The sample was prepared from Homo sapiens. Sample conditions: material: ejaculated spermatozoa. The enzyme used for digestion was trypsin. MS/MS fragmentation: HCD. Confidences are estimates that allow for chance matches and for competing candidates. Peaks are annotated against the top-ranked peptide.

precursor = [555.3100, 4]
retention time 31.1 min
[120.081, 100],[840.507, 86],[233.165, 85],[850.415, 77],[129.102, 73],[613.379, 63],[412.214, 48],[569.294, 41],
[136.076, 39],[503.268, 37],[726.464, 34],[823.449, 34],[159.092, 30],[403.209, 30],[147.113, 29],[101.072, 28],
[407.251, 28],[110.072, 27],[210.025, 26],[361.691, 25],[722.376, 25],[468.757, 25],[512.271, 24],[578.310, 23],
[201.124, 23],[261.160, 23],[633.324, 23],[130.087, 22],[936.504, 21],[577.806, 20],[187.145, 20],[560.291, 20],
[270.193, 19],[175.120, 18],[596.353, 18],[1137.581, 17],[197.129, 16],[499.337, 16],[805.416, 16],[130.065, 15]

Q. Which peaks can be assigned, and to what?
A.
* 101.072 = Imm-Q
* 110.072 = Imm-H
* 129.102 = y1-H2O
* 130.087 = y1-NH3
* 147.113 = y1
* 159.092 = Imm-W
* 201.124 = internal-LS
* 270.193 = b2
* 361.691 = b5 2+
* 403.209 = b6-H2O 2+
* 407.251 = b3
* 412.214 = b6 2+
* 468.757 = b7 2+
* 499.337 = y4
* 503.268 = b8-H2O 2+
* 512.271 = b8 2+
* 560.291 = b9-H2O 2+
* 569.294 = b9 2+
* 596.353 = y5-NH3
* 613.379 = y5
* 633.324 = b10 2+
* 722.376 = b5
* 726.464 = y6
* 805.416 = b6-H2O
* 840.507 = y7
* 936.504 = b7
* 1137.581 = b9

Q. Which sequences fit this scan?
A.
1. IRHWETLSNQININVRPK | high, 99%